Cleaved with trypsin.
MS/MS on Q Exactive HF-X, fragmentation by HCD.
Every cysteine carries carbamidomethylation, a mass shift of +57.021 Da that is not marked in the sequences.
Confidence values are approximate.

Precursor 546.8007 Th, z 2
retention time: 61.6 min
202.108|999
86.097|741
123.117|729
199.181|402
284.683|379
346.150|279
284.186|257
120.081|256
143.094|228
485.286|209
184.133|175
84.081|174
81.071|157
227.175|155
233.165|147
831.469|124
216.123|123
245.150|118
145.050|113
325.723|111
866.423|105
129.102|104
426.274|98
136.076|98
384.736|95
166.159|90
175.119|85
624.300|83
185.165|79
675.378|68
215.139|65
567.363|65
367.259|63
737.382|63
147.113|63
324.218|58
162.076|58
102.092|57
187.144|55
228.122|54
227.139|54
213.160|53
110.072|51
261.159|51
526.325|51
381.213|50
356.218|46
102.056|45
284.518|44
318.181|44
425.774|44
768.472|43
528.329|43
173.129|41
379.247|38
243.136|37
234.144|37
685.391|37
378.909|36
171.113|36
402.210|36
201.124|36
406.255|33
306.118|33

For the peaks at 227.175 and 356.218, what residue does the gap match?
A difference of 129.043 is observed; it matches glutamate (E), residue mass 129.043.

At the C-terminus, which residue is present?
That is lysine (K).

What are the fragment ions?
84.081 immonium K-NH3 | 86.097 immonium L/I | 102.056 immonium E | 120.081 immonium F | 129.102 y1-H2O | 147.113 y1 | 199.181 a2 | 227.175 b2 | 234.144 y2 | 356.218 b3 | 381.213 y3 | 526.325 b5 | 624.300 y6 | 737.382 y7 | 866.423 y8

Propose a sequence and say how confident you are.
1. LIELGADFSK: almost certain, 99%

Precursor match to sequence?
Theory gives m/z 546.8004; the error is then +0.5 ppm.

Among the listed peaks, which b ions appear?
b2, b3 and b5.

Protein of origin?
DJ-1/PfpI domain-containing protein (Esi_0000_0632, D8LBT2), residues 180 to 189.